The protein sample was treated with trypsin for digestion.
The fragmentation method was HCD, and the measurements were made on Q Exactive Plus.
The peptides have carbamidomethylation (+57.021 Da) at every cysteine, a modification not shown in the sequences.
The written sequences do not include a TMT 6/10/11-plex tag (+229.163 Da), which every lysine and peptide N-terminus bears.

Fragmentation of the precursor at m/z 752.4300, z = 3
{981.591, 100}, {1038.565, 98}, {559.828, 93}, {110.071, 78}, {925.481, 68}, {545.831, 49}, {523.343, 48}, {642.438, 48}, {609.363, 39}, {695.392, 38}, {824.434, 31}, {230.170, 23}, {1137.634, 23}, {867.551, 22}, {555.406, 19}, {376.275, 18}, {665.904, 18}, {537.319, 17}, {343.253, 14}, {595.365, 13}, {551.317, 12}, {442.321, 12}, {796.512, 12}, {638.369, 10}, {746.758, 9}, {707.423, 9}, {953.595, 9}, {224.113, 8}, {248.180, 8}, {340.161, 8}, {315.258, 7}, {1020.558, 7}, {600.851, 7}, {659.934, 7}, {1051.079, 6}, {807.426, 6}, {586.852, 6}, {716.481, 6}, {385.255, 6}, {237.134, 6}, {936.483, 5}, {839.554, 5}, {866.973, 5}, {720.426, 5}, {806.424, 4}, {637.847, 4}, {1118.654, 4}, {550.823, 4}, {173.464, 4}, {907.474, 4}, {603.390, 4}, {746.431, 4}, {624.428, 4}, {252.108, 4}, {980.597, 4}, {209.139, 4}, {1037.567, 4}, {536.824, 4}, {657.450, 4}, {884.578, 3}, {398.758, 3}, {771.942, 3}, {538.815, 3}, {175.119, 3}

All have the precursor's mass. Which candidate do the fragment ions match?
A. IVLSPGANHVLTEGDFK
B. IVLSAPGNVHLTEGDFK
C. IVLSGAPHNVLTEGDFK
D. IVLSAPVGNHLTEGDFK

A, peptide IVLSPGANHVLTEGDFK. Matched b and y ions per candidate: 22 for A, 19 for B, 20 for C and 16 for D.

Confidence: 99%
Fragment annotation:
H immonium 110.07
internal HV-CO 209.14
internal NH-CO 224.11
cleaved tag 230.17
internal HV 237.13
internal NH 252.11
a1 315.26
internal PGAN 340.16
b1 343.25
y1 376.28
b2 442.32
y2 523.34
b9-H2O^2 550.82
b9-NH3^2 551.32
b3 555.41
b9^2 559.83
b10-NH3^2 600.85
b10^2 609.36
b4-H2O 624.43
y9^2 637.85
y3 638.37
b4 642.44
b11^2 665.90
y4 695.39
b12-H2O^2 707.42
precursor-H2O^3 746.43
precursor-NH3^3 746.76
b13-H2O^2 771.94
b6 796.51
y5-H2O 806.42
y13^2 807.43
y5 824.43
a7 839.55
b15^2 866.97
b7 867.55
y6 925.48
a8 953.60
b8 981.59
y7-H2O 1020.56
y7 1038.57
b9 1118.65
y8 1137.63